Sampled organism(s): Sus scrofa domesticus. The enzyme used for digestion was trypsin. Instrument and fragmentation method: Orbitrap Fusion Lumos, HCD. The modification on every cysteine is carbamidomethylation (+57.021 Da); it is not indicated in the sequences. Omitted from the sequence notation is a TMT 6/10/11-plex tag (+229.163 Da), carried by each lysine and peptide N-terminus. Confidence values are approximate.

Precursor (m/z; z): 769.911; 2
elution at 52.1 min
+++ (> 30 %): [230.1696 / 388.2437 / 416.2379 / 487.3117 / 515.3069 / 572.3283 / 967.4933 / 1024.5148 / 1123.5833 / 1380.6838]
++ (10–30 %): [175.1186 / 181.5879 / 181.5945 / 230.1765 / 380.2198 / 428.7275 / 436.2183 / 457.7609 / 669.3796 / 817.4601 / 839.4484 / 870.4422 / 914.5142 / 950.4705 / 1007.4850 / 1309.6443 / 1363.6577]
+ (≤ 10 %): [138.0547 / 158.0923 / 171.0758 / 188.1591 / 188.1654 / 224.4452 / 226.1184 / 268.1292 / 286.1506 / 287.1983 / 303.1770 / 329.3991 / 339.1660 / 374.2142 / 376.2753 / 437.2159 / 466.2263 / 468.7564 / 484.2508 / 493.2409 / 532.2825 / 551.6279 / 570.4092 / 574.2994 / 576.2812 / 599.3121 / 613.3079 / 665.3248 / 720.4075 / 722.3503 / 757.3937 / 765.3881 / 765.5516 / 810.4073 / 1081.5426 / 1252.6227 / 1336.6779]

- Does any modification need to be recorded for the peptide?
  Affirmative: oxidation on P6.

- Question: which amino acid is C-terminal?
  R, arginine.

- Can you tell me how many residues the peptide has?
  Number of residues: 15.

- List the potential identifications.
  GEVGPP[Oxidation]GPAGTAGAR
Confidence: 0.90

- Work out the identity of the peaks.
  y1 at 175.1186, y3 at 303.1770, y4 at 374.2142, y6 at 532.2825, y9 at 757.3937, y10 at 870.4422, y11 at 967.4933, y11^2+ at 484.2508, y12 at 1024.5148, y13 at 1123.5833, y14 at 1252.6227, b2 at 416.2379, b3 at 515.3069, b4 at 572.3283, b5 at 669.3796, b7 at 839.4484, y1-NH3 at 158.0923, y3-NH3 at 286.1506, y11-NH3 at 950.4705, y12-NH3 at 1007.4850, a3 at 487.3117, int P[Oxidation]G at 171.0758, int GPA at 226.1184, int GPP[Oxidation] at 268.1292, int P[Oxidation]GPA at 339.1660, int PP[Oxidation]GPA at 436.2183, int PP[Oxidation]GPAG at 493.2409, tag ion at 230.1696

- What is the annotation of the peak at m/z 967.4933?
  What appears at m/z 967.4933 is y11, namely the last 11 residues (PPGPAGTAGAR), charge 1+.